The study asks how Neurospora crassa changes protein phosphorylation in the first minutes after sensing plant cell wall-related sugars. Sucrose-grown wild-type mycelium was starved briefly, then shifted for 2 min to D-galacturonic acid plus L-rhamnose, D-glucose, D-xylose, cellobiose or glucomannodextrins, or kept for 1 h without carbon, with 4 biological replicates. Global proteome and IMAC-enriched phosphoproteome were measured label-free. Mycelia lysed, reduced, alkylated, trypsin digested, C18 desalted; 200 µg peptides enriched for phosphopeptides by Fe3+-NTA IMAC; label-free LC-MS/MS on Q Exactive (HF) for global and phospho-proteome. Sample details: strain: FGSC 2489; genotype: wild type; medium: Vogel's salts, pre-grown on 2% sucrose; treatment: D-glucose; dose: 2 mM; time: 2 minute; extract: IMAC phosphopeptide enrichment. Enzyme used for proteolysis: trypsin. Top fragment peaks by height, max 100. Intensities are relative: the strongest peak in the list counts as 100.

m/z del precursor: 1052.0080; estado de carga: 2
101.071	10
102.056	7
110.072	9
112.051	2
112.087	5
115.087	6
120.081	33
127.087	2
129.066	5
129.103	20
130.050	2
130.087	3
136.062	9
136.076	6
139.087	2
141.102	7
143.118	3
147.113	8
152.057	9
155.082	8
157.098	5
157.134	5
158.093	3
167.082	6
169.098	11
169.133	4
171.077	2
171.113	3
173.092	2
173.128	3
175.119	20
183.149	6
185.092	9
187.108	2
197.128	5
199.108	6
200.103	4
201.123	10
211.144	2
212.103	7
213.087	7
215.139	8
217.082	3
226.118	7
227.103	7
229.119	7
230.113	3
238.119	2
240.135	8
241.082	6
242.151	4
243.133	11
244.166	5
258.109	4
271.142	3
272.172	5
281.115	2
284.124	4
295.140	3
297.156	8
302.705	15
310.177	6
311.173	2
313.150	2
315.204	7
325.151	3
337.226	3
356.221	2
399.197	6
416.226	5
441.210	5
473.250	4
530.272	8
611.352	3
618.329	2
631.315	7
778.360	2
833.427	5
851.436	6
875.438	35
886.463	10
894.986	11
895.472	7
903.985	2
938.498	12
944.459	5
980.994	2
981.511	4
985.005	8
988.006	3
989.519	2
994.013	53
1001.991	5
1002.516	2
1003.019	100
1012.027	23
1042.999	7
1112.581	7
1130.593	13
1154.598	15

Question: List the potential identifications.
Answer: ESPGPLGGRPLS(+79.97)PFTGGPGSR, 99%

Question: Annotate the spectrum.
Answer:
mz,ion
102.056,a1
112.087,Imm-R-NH3
120.081,Imm-F
158.093,y1-NH3
175.119,y1
212.103,internal-GGP
217.082,b2
313.150,internal-TGGP
399.197,y4-NH3
416.226,y4
473.250,y5
530.272,y6
631.315,y7
833.427,b9-H2O
851.436,b9
875.438,y9
894.986,y19-H3PO4++
938.498,y20-H3PO4++
944.459,y10-H3PO4
1003.019,p-H3PO4++
1042.999,p-H2O++
1130.593,b12-H3PO4
1154.598,y12-H3PO4

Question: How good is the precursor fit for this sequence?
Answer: Theoretical m/z = 1052.0046, thus error = +3.2 ppm.

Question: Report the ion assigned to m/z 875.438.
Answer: You are looking at y9 at m/z 875.438, which corresponds to the last 9 residues (PFTGGPGSR), charge 1+.

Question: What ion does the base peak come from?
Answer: Assignment for m/z 1003.019: p-H3PO4++, i.e. the whole peptide after loss of phosphoric acid.